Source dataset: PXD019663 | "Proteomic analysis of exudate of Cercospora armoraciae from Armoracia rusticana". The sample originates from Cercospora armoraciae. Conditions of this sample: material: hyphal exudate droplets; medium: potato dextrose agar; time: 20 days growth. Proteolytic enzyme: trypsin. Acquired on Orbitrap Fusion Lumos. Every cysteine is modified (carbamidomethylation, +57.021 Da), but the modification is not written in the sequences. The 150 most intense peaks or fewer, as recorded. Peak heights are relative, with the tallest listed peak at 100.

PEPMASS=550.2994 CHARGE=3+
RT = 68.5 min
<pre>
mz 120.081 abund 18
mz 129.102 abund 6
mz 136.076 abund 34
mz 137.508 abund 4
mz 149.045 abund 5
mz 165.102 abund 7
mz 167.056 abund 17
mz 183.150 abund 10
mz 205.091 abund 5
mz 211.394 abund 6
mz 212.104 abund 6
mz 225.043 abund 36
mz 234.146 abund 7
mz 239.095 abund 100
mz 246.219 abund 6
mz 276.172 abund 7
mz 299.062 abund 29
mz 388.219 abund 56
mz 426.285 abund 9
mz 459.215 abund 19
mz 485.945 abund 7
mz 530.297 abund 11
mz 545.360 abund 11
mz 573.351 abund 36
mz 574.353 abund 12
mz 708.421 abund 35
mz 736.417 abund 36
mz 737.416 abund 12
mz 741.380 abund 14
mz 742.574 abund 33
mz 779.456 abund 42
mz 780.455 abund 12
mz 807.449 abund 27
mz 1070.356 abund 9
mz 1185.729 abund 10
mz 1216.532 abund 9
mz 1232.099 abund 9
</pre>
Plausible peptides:
* RIVGFYAPNTAAPGSK, 0.90
Modified residues: none
Theoretical neutral mass: 1647.8733 Da
Mass error: +1.9 ppm
Explained intensity: 51%
Bonds covered: 7 of 15
Source protein: Uncharacterized protein (CKM354_000493300, A0A9P3CCC4)
Position in protein: 19-34
Peptide ends: one end was not made by the enzyme
Interpreted peaks: {"120.08": "imm. F", "129.10": "y1-H2O", "136.08": "imm. Y", "234.15": "y2", "388.22": "y4", "426.29": "b4", "530.30": "y6", "545.36": "a5", "573.35": "b5", "574.35": "b5 13C", "708.42": "a6", "736.42": "b6", "737.42": "b6 13C", "779.46": "a7", "780.46": "a7 13C", "807.45": "b7"}